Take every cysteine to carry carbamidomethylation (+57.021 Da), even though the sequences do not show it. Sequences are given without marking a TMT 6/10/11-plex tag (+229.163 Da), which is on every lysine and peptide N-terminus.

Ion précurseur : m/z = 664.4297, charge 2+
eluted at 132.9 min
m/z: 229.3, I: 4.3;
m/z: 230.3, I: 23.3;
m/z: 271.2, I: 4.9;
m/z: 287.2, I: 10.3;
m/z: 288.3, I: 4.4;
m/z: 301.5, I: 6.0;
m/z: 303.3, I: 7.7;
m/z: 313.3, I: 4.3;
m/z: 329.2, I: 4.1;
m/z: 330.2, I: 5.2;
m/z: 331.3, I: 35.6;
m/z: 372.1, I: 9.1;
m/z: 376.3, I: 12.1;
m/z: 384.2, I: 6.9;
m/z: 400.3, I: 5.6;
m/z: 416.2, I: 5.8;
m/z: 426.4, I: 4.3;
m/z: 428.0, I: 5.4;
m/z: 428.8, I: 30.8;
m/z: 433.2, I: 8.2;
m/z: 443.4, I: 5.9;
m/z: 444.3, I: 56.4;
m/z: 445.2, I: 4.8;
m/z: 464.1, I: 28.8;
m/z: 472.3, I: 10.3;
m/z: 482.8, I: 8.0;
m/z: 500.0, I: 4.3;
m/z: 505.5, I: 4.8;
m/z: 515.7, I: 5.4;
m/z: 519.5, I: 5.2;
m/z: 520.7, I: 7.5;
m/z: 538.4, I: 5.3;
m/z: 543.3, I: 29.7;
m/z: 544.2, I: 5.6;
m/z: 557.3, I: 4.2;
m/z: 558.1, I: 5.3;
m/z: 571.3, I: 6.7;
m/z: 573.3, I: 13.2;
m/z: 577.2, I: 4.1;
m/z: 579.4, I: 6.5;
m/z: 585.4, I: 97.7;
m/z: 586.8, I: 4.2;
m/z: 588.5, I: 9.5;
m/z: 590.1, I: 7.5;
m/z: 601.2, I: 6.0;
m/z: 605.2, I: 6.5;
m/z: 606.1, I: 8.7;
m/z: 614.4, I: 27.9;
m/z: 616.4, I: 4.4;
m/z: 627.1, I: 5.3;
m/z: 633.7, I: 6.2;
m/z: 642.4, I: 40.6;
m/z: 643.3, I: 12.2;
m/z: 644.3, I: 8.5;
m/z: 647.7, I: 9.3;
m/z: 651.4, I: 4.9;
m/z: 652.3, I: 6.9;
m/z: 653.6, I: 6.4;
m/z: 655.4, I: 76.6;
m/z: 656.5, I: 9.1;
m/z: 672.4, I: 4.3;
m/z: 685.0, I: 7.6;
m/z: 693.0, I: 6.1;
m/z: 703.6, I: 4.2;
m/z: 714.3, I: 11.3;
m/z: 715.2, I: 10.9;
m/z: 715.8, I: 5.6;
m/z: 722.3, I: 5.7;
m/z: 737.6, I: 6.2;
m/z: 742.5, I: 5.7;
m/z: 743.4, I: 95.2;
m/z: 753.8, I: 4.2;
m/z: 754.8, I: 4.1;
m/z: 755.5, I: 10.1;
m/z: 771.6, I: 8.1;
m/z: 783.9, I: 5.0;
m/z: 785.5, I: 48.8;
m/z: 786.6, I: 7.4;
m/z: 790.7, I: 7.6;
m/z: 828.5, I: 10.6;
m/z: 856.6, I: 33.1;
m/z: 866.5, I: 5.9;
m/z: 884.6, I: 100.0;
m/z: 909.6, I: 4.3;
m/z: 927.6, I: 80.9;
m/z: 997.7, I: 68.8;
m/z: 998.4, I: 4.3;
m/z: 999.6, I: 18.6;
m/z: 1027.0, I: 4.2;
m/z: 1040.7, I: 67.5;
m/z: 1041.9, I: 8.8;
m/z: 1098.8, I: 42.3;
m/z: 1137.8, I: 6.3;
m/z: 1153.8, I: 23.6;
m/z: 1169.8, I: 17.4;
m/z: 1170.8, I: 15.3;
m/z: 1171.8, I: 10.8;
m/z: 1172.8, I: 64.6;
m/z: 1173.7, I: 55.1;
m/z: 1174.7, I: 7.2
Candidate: TIVAELALLR [secure, 99%]
Modifications: only the fixed ones
Error: +0.8 ppm
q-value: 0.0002
From protein: DExH-box ATP-dependent RNA helicase DExH14 (PAPYR_865, A0ABQ8UVX9)
Position in protein: 1344-1353
Protein's organism: Paratrimastix pyriformis
Precursor neutral mass: 1326.845 Da
Residues whose order the peaks leave open: none
Explained peaks:
271.2	y2-17
331.3	b1
416.2	a2
444.3	b2
445.2	b2 iso1
472.3	y4
543.3	b3
544.2	b3 iso1
585.4	y5
614.4	b4
655.4	prec-18^2
714.3	y6
743.4	b5
785.5	y7
786.6	y7 iso1
856.6	b6
866.5	y8-18
884.6	y8
909.6	b7-18
927.6	b7
997.7	y9
1040.7	b8
1153.8	b9

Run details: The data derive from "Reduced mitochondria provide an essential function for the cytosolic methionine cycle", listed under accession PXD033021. Sample: Paratrimastix pyriformis. Experimental condition: material: cells; tmt channels: differential centrifugation subcellular fractions (LOPIT). The proteins underwent trypsin digestion. Mass spectrometer: Orbitrap Fusion. Fragmentation method: CID. Expect fragment mass errors of up to 0.5 m/z.